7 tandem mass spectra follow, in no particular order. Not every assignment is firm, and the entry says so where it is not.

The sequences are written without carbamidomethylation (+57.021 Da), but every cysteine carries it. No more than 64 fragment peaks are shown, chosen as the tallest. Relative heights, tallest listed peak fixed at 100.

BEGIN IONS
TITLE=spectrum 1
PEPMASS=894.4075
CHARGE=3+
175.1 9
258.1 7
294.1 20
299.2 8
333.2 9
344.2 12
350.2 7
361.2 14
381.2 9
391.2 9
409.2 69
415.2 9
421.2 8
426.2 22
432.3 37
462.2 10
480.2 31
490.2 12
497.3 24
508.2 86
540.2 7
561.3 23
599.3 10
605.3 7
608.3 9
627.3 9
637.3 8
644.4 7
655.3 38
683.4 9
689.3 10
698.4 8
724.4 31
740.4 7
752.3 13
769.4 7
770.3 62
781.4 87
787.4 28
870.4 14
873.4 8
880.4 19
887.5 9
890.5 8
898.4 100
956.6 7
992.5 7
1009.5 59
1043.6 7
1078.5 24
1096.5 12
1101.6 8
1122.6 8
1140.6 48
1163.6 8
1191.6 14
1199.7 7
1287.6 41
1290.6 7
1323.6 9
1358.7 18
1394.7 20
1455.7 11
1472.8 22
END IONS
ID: [Formyl]-HQDVFDQPTLNAFMDLGYEAWR, leaning
Identified fragments: b7 898.4 | y6 781.4 | b4 508.2 | b3 409.2 | b6 770.3 | y8 1009.5 | y9 1140.6 | y10 1287.6 | b5 655.3 | y3 432.3 | y5 724.4 | a4 480.2 | b9-18 or y18-18(2+) 1078.5 | y4 561.3 | y12 1472.8 | b12 1394.7 | b2 294.1 | b7-18 880.4 | y11 1358.7 | a7 870.4 | y2 361.2 | b10-18 1191.6 | b6-18 752.3 | y2-17 344.2 | b9 1096.5 | b4-18 490.2 | y12-17 1455.7 | b3-18 391.2 | b11 1323.6 | y1 175.1 | y3-17 415.2 | a3 381.2 | a5 627.3 | y9-18 1122.6 | b5-18 637.3 | y10(2+) 644.4 | y8-17 992.5 | b10(2+) 605.3 | y16(2+) 956.6

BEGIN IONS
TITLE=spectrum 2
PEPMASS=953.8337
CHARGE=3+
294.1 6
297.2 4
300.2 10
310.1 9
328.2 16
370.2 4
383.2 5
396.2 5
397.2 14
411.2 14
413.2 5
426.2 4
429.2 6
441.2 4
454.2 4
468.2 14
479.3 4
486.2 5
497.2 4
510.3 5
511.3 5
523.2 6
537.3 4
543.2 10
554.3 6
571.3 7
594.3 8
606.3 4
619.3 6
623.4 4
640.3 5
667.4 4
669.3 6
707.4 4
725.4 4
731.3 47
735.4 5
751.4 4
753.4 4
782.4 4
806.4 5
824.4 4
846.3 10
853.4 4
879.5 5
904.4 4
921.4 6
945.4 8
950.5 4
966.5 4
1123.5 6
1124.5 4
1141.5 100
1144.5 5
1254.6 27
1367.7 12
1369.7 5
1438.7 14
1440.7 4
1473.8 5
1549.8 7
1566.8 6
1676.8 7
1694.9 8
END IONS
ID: [Formyl]-LWTGGPLADILQQALLPVVDHATCSR, fairly confident
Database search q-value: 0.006
Identified fragments: y10 1141.5 | y6 731.3 | y11 1254.6 | b2 328.2 | y13 1438.7 | b4-18 468.2 | b3-18 411.2 | y12 1367.7 | b5 543.2 | y7 846.3 | a2 300.2 | b2-18 310.1 | y5 594.3 | y15 1694.9 | y8 945.4 | y14-17 1549.8 | y15-18 1676.8 | y10(2+) 571.3 | b9-18 921.4 | y14 1566.8 | y4 523.2 | b3 429.2 | y10-18 1123.5 | b7-18 735.4 | b6 640.3 | b8-18 806.4 | b4 486.2 | a7 725.4 | y16(2+) 904.4 | b7 753.4 | b8 824.4

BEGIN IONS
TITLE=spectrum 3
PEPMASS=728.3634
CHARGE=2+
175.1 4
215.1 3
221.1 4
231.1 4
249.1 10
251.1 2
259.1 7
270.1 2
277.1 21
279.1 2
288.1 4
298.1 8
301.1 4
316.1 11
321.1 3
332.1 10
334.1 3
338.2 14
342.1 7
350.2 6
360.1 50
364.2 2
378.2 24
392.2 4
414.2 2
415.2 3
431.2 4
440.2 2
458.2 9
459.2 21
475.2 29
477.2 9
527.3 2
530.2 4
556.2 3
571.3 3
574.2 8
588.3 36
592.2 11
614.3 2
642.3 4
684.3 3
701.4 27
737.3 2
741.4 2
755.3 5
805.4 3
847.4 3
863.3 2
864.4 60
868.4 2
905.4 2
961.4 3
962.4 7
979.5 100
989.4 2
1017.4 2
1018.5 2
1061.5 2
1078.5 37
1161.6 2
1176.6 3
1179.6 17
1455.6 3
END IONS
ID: [Formyl]-TFTVDYLLHYR, fairly confident
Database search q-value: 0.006
Identified fragments: y7 979.5 | y6 864.4 | b3-18 360.1 | y8 1078.5 | y4 588.3 | y3 475.2 | y5 701.4 | b3 378.2 | b4-18 459.2 | b2 277.1 | y9 1179.6 | y2 338.2 | b5 592.2 | a2 249.1 | b4 477.2 | y3-17 458.2 | b5-18 574.2 | y7-17 962.4 | b2-18 259.1 | a3 350.2 | b6 755.3 | y1 175.1 | y4-17 571.3 | y6-17 847.4 | y5-17 684.3 | y7-18 961.4 | y2-17 321.1 | y9-18 1161.6 | b7 868.4 | y8-17 1061.5 | b6-18 737.3

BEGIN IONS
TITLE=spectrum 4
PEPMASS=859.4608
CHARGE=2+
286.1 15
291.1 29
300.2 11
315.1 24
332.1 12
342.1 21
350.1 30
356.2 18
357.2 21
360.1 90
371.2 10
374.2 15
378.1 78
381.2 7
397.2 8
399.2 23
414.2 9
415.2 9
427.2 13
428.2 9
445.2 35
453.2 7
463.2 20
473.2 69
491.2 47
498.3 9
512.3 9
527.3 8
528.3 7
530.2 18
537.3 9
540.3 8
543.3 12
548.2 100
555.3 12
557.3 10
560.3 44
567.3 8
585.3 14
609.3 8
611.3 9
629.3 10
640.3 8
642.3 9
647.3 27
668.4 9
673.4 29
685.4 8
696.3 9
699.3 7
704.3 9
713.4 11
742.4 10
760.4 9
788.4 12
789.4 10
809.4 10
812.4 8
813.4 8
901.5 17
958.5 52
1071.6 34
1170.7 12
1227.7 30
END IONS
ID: [Formyl]-FDSIGVLGLDLWQVK, fairly confident
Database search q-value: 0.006
Identified fragments: b5 548.2 | b3-18 360.1 | b3 378.1 | b4-18 473.2 | y8 958.5 | b4 491.2 | y4 560.3 | y9 1071.6 | a3 350.1 | y11 1227.7 | b2 291.1 | y5 673.4 | b6 647.3 | y3-17 357.2 | a4 463.2 | y3-18 356.2 | b5-18 530.2 | y7 901.5 | y3 374.2 | y10 1170.7 | y6 788.4 | y4-17 543.3 | b6-18 629.3 | b7-18 742.4 | b7 760.4 | y9-18(2+) 527.3

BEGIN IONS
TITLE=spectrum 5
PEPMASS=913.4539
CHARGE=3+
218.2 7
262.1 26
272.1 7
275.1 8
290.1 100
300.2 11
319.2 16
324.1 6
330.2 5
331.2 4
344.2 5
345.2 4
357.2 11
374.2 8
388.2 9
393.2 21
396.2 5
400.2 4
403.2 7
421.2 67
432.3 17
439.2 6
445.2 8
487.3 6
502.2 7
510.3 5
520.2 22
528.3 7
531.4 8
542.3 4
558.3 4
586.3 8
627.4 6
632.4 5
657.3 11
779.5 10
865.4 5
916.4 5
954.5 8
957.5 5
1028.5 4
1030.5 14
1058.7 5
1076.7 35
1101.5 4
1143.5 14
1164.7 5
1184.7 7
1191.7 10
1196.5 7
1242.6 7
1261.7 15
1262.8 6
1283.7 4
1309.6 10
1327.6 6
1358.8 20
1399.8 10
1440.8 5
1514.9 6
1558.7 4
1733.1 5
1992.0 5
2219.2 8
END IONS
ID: [Formyl]-NFMVINCVAFDHADPSIFTVLTAK, fairly confident
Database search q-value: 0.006
Identified fragments: b2 290.1 | b3 421.2 | y10 1076.7 | a2 262.1 | b4 520.2 | a3 393.2 | y4 432.3 | y3 319.2 | y7 779.5 | y13 1399.8 | y11 1191.7 | y20 2219.2 | b6(2+) 374.2 | y5 531.4 | a10 1196.5 | y2 218.2 | b3-18 403.2 | b2-18 272.1 | b4-18 502.2 | y14 1514.9 | y17(2+) 916.4 | y16 1733.1 | y6 632.4 | y18 1992.0 | y10-18 1058.7

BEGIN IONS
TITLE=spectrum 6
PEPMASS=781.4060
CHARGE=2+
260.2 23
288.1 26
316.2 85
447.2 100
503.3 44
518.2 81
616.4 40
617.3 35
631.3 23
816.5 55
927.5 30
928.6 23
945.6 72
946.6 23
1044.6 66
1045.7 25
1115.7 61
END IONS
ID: [Formyl]-GVMMAVETVINELK, fairly confident
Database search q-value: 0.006
Identified fragments: b4 447.2 | b3 316.2 | b5 518.2 | y8 945.6 | y9 1044.6 | y10 1115.7 | y7 816.5 | y4 503.3 | y5 616.4 | a3 288.1 | y9 M+1 1045.7 | y2 260.2

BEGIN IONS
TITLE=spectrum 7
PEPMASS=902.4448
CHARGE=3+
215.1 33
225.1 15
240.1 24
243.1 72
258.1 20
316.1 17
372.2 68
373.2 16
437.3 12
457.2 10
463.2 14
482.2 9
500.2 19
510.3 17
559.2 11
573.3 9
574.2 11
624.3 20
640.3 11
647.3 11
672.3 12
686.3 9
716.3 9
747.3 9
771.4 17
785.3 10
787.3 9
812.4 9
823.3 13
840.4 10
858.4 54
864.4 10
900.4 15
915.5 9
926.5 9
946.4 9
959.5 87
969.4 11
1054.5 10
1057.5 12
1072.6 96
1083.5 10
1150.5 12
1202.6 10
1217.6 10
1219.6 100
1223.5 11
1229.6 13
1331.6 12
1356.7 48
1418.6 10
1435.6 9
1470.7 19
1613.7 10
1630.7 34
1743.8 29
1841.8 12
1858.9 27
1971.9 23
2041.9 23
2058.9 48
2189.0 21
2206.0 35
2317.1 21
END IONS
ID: [Formyl]-TIEQFSLDICNHFLTSFNHVVR, fairly confident
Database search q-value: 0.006
Identified fragments: y10 1219.6 | y9 1072.6 | y8 959.5 | b2 243.1 | b3 372.2 | y7 858.4 | y17 2058.9 | y11 1356.7 | y18 2206.0 | y13 1630.7 | a2 215.1 | y14 1743.8 | y15 1858.9 | y16 1971.9 | y17-17 2041.9 | y18-17 2189.0 | y19-17 2317.1 | y5 624.3 | y12 1470.7 | b4 500.2 | y6 771.4 | y4 510.3 | y3 373.2 | b2-18 225.1 | y15-17 1841.8 | b11-18 1331.6 | b9-18 1057.5 | y20-17(2+) or y20-18(2+) 1223.5 | b5 647.3 | y7-18 840.4 | y10-17 1202.6 | b10-18 1217.6 | y9-18 1054.5 | b6-18 716.3 | b4-18 482.2 | b15-18(2+) 915.5

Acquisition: This one is from Sparus aurata. The digesting enzyme was trypsin. Data acquired on Q-Tof Ultima. MS2 resolution: low (0.5 m/z tolerance).